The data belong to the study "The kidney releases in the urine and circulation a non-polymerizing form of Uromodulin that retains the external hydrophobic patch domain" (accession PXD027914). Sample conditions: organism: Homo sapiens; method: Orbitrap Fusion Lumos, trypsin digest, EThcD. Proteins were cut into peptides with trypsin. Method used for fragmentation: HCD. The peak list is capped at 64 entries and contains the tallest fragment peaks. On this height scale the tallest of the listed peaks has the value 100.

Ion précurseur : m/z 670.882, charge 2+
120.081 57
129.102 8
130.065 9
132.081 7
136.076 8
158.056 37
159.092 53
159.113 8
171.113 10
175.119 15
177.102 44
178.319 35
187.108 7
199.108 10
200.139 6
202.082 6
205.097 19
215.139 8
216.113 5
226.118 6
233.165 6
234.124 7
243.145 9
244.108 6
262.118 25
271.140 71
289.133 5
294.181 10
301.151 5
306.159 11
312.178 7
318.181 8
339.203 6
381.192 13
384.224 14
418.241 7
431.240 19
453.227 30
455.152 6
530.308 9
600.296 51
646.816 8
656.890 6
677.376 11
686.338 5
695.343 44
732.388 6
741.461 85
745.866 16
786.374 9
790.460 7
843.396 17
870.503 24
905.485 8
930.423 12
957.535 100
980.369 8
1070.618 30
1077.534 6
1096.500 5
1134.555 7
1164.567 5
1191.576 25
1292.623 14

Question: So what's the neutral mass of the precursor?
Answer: Neutral mass: 1339.749 Da; formula: (m/z − 1.00728) × 2.

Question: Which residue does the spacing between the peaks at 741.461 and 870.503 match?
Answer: Between the peaks lies a gap of 129.042, matching glutamate (E), for which the residue mass is 129.043.

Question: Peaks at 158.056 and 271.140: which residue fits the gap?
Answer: The residue matching the gap of 113.084 is leucine or isoleucine (L/I), residue mass 113.084.

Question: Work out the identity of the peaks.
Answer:
- 175.119: y1
- 418.241: y4
- 741.461: y7
- 870.503: y8
- 957.535: y9
- 1070.618: y10
- 158.056: b1
- 271.140: b2
- 384.224: b3
- 600.296: b5
- 243.145: a2

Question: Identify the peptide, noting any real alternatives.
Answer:
* (+43.01)-NLLSEPLLATAR: fairly high, 90%

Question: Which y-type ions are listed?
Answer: y1, y4, y7, y8, y9 and y10.